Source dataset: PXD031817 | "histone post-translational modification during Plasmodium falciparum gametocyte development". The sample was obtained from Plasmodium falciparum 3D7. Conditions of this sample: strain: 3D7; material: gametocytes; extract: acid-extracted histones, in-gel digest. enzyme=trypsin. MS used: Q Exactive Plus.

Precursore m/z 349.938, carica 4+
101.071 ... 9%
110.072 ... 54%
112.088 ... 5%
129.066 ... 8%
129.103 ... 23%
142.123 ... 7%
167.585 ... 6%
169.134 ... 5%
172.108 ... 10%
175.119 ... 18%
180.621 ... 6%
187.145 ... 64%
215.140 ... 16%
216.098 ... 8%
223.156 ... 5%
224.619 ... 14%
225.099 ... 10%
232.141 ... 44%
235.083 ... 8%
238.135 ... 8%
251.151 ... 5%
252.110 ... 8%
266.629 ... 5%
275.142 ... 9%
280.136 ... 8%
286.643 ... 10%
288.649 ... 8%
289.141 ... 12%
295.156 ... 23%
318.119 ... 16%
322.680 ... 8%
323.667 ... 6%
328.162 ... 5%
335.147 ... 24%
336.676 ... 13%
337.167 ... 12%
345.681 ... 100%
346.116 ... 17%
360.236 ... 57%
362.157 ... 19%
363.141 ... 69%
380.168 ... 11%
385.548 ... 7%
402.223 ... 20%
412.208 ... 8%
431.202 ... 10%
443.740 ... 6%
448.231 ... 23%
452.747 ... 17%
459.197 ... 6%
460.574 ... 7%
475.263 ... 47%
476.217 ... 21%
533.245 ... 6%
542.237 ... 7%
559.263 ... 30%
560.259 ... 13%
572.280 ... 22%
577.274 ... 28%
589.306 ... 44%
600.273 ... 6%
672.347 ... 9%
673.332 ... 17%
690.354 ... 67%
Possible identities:
1) QNHITITNDKGR [high]
Modified residues: none
Elemental formula: C57H97N21O20
Matched intensity: 74%
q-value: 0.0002
Precursor neutral mass: 1395.723 Da
Identified fragments: 175.119 y1+, 232.141 y2+, 360.236 y3+, 180.621 y3++, 475.263 y4+, 238.135 y4++, 589.306 y5+, 295.156 y5++, 690.354 y6+, 345.681 y6++, 402.223 y7++, 452.747 y8++, 385.548 y10+++, 380.168 b3+, 172.108 y3-NH3++, 572.280 y5-NH3+, 286.643 y5-NH3++, 672.347 y6-H2O+, 673.332 y6-NH3+, 336.676 y6-H2O++, 337.167 y6-NH3++, 443.740 y8-H2O++, 225.099 b2-H2O+, 362.157 b3-H2O+, 363.141 b3-NH3+, 577.274 b5-NH3+, 288.649 b5-H2O++, 289.141 b5-NH3++, 101.071 a1+, 187.145 IT-CO internal, 215.140 IT internal, 216.098 TN internal, 223.156 HI-CO internal, 251.151 HI internal, 252.110 NH internal, 110.072 Imm-H, 112.088 Imm-R-NH3